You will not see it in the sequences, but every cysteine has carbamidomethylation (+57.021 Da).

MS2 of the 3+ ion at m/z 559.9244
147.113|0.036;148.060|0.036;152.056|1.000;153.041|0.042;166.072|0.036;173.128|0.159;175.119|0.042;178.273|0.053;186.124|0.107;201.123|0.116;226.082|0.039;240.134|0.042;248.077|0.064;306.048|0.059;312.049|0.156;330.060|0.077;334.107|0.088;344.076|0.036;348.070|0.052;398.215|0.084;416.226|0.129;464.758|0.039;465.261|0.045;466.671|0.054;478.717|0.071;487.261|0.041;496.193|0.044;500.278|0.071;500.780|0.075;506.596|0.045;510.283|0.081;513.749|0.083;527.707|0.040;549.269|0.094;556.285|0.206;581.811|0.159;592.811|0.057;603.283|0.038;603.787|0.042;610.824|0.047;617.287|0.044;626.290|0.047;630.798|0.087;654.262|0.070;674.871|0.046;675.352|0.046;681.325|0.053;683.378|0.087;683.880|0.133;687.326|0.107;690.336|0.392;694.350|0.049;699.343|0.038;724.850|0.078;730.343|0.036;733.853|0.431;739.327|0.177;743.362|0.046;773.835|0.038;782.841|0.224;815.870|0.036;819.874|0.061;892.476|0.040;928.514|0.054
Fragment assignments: 147.113 y1; 173.128 a2; 201.123 b2; 240.134 b3-H2O; 464.758 y9-H3PO4++; 465.261 y9-H3PO4++ isotope; 500.278 y10-H3PO4++; 500.780 y10-H3PO4++ isotope; 513.749 y9++; 549.269 y10++; 581.811 y11-H3PO4++; 630.798 y11++; 675.352 y7-H3PO4; 690.336 y13-H3PO4++; 733.853 y14-H3PO4++; 739.327 y13++; 773.835 y14-H2O++; 782.841 y14++; 928.514 y9-H3PO4
Peptide: LSGCYAPRPS[Phospho]AGPHK (prob. 99%)
Mass error: +1.2 ppm; Intensity explained: 38%; Measured neutral mass: 1676.751 Da

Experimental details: The study covers Saccharomyces cerevisiae and Homo sapiens. Analysis was carried out on Orbitrap Fusion Lumos.